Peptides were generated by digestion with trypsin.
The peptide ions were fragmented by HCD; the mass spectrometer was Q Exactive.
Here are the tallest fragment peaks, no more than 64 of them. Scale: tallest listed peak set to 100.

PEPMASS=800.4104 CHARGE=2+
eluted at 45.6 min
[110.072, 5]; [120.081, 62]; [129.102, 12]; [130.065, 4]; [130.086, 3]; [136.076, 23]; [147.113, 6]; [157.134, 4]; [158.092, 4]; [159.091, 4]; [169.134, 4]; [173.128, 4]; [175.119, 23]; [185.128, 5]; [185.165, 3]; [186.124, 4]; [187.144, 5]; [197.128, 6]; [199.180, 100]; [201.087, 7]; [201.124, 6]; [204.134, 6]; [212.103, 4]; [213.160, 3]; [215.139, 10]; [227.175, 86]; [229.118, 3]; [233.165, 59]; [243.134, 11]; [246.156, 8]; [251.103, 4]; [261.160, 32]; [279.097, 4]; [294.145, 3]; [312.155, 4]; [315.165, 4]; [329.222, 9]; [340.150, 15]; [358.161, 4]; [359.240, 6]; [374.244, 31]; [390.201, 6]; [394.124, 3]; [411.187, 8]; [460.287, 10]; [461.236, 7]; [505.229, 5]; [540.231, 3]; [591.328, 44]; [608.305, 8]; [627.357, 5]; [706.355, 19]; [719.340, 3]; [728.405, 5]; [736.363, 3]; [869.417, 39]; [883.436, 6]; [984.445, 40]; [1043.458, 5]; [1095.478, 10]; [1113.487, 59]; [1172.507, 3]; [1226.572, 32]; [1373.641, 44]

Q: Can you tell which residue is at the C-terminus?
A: Arginine, i.e. R.

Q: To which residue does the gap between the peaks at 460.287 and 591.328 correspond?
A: The residue mass of methionine (M) is 131.040, which matches the gap of 131.041.

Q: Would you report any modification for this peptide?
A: The answer is no.

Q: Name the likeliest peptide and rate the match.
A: IIFLEDYDMTLAR
How sure: 99%
Not ruled out: none in contention

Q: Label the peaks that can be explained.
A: immonium F at 120.081, immonium Y at 136.076, int LA-CO at 157.134, y1-NH3 at 158.092, y1 at 175.119, int LA at 185.128, int TL-CO at 187.144, int TL-H2O at 197.128, a2 at 199.180, int TL at 215.139, b2 at 227.175, int IF-CO at 233.165, int LE at 243.134, y2 at 246.156, int DY-CO at 251.103, int IF at 261.160, int DY at 279.097, int LED-H2O at 340.150, int LED at 358.161, y3 at 359.240, b3 at 374.244, int FLE at 390.201, int DYD at 394.124, y4 at 460.287, int FLED at 505.229, y5 at 591.328, y6 at 706.355, y7 at 869.417, y8 at 984.445, y9-H2O at 1095.478, y9 at 1113.487, y10 at 1226.572, y11 at 1373.641

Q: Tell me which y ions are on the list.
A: y1, y2, y3, y4, y5, y6, y7, y8, y9, y10 and y11.

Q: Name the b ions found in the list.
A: b2 and b3.

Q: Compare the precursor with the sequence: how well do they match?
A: With a calculated m/z of 800.4080, the error comes to +3.0 ppm.